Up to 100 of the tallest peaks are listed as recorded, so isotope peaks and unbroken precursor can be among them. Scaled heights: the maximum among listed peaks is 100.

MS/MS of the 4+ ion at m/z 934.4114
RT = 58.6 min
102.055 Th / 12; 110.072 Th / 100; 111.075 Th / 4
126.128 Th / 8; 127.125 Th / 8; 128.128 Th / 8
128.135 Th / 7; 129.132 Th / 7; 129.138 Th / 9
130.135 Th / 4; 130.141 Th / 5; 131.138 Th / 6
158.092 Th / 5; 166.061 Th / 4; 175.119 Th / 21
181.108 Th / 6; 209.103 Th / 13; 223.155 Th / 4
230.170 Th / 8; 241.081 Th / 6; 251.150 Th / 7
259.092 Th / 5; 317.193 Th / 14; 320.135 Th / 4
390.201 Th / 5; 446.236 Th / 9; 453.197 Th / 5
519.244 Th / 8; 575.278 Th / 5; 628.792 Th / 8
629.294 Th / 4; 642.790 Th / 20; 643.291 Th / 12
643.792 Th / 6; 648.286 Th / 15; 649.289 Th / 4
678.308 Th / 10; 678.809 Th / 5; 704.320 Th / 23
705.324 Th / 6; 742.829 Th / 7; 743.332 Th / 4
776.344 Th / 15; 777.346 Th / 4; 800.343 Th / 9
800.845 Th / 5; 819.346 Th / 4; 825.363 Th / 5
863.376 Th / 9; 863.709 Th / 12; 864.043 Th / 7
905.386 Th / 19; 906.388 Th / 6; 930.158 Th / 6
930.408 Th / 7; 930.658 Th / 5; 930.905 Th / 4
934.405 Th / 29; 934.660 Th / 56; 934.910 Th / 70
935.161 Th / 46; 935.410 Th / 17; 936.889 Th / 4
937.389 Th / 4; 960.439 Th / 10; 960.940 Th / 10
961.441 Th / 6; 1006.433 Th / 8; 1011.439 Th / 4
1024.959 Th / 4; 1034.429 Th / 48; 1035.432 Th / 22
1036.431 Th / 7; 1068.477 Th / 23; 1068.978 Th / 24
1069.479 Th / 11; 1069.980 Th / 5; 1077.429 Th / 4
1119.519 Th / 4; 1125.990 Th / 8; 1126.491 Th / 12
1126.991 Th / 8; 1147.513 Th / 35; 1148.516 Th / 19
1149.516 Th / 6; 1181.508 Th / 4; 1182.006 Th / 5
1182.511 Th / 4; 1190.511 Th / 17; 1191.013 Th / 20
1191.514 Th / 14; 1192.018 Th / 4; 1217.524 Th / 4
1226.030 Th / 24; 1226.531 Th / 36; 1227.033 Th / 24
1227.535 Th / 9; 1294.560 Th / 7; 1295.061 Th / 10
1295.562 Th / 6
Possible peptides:
  (+229.16)-C(+57.02)EEQEELHAEDSEGLTTQWREEDEEEAAR (secure)
Molecular formula: C149[13C]4H233N42[15N]O64S; Theoretical neutral mass: 3733.6125 Da; Precursor error: +1.1 ppm; Intensity explained: 96%; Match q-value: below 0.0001; Protein match: Lymphocyte-specific protein 1 (Lsp1, P19973); Position in protein: 10-38; Observed mass: 3733.616 Da; Order not shown by the fragments: L15-R20
Peak annotations:
102.055 → immonium E
110.072 → immonium H
111.075 → immonium H isotope
126.128 → reporter
127.125 → reporter
128.128 → reporter
128.135 → reporter
129.132 → reporter
129.138 → reporter
130.135 → reporter
130.141 → reporter
131.138 → reporter
158.092 → y1-NH3
175.119 → y1
181.108 → internal HA-CO
209.103 → internal HA
223.155 → internal LH-CO
230.170 → tag ion
241.081 → internal EE-H2O
251.150 → internal LH
259.092 → internal EE
317.193 → y3
390.201 → b1
446.236 → y4
519.244 → b2
575.278 → y5
642.790 → b8 2+
643.291 → b8 2+ isotope
643.792 → b8 2+ 2nd isotope
648.286 → b3
649.289 → b3 isotope
678.308 → b9 2+
678.809 → b9 2+ isotope
704.320 → y6
705.324 → y6 isotope
742.829 → b10 2+
743.332 → b10 2+ isotope
776.344 → b4
777.346 → b4 isotope
800.343 → b11 2+
800.845 → b11 2+ isotope
819.346 → y7
863.376 → y22 3+
863.709 → y22 3+ isotope
864.043 → y22 3+ 2nd isotope
905.386 → b5
906.388 → b5 isotope
930.158 → precursor-NH3 4+
930.408 → precursor-NH3 4+ isotope
930.658 → precursor-NH3 4+ 2nd isotope
930.905 → precursor-NH3 4+ 3rd isotope
934.405 → precursor 4+
934.660 → precursor 4+ isotope
934.910 → precursor 4+ 2nd isotope
935.161 → precursor 4+ 3rd isotope
936.889 → b14 2+
937.389 → b14 2+ isotope
960.439 → y16 2+
960.940 → y16 2+ isotope
961.441 → y16 2+ 2nd isotope
1006.433 → a6
1024.959 → y17 2+
1034.429 → b6
1035.432 → b6 isotope
1036.431 → b6 2nd isotope
1068.477 → y18 2+
1068.978 → y18 2+ isotope
1069.479 → y18 2+ 2nd isotope
1069.980 → y18 2+ 3rd isotope
1077.429 → y9
1119.519 → a7
1125.990 → y19 2+
1126.491 → y19 2+ isotope
1126.991 → y19 2+ 2nd isotope
1147.513 → b7
1148.516 → b7 isotope
1149.516 → b7 2nd isotope
1181.508 → y20-H2O 2+
1182.006 → y20-H2O 2+ isotope
1182.511 → y20-H2O 2+ 2nd isotope
1190.511 → y20 2+
1191.013 → y20 2+ isotope
1191.514 → y20 2+ 2nd isotope
1192.018 → y20 2+ 3rd isotope
1217.524 → y21-NH3 2+
1226.030 → y21 2+
1226.531 → y21 2+ isotope
1227.033 → y21 2+ 2nd isotope
1227.535 → y21 2+ 3rd isotope
1294.560 → y22 2+
1295.061 → y22 2+ isotope
1295.562 → y22 2+ 2nd isotope

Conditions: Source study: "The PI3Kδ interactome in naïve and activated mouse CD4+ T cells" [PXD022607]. Sampled organism(s): Mus musculus. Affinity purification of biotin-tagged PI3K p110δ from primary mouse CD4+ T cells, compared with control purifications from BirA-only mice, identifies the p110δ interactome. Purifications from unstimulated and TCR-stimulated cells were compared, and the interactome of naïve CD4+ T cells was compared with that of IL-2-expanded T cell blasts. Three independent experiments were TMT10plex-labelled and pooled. Conditions of this sample: material: CD4+ T cell blasts; extract: streptavidin affinity purification; mixed: p110δ-AviTag vs control pull-down, unstimulated vs TCR-stimulated. Proteins were cut into peptides with trypsin. Instrument = Q Exactive Plus; fragmentation = HCD.